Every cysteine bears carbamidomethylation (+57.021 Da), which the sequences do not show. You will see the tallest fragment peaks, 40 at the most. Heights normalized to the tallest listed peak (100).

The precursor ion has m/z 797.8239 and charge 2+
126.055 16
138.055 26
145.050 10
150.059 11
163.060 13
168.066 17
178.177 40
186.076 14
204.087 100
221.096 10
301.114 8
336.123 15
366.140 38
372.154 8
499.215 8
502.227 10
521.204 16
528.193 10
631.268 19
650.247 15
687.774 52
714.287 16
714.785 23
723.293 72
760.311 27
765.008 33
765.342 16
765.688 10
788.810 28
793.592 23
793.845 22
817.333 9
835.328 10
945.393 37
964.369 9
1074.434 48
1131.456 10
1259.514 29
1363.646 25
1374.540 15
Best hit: SREEEEGQEGQDAM
Chance of being right: 0.99
Modified residues: none
Molecular formula: C60H95N19O30S
Monoisotopic mass: 1593.6213 Da
Precursor mass error: +7.5 ppm
Share of listed intensity explained: 54%
Cleavages seen: 10 of 13
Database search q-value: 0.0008
Protein match: Protein unc-13 homolog A (Unc13a, Q4KUS2)
Fragment assignments:
126.055 16 ?
138.055 26 ?
145.050 10 ?
150.059 11 y_1
163.060 13 ?
168.066 17 ?
178.177 40 ?
186.076 14 ?
204.087 100 ?
221.096 10 y_2
301.114 8 int(GQD)
336.123 15 y_3
366.140 38 ?
372.154 8 int(GQEG)
499.215 8 ?
502.227 10 b_4
521.204 16 y_5
528.193 10 ?
631.268 19 b_5
650.247 15 y_6
687.774 52 b_12++
714.287 16 b_13-H2O++
714.785 23 b_13-NH3++
723.293 72 b_13++
760.311 27 b_6
765.008 33 ?
765.342 16 ?
765.688 10 ?
788.810 28 prec-H2O++
793.592 23 ?
793.845 22 ?
817.333 9 b_7
835.328 10 y_8
945.393 37 b_8
964.369 9 y_9
1074.434 48 b_9
1131.456 10 b_10
1259.514 29 b_11
1363.646 25 ?
1374.540 15 b_12

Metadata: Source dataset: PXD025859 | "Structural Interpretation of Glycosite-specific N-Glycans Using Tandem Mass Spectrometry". The sample: organism: Mus musculus; material: brain; treatment: untreated; extract: MAX glycopeptide enrichment. The peptides result from digestion with trypsin. Fragmentation was carried out by HCD, with Orbitrap Fusion Lumos as the instrument.